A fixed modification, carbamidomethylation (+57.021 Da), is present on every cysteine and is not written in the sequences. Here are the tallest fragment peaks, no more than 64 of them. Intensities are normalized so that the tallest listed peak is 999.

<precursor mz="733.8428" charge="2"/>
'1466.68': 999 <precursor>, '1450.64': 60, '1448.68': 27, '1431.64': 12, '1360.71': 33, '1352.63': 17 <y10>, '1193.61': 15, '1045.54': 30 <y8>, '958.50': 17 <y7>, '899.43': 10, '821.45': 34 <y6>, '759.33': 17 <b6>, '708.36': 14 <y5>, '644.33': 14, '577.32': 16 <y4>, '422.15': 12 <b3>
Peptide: NCFSHLMK[+86.0368]SEK [35%]
Observed mass: 1465.671 Da

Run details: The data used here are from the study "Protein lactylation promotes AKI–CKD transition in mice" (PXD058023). Biological source: Mus musculus. The sample: material: kidney. Peptides were produced with trypsin as the protease. Instrument: timsTOF Pro. Fragment m/z values are singly charged equivalents where a charge could be assigned, and as recorded otherwise.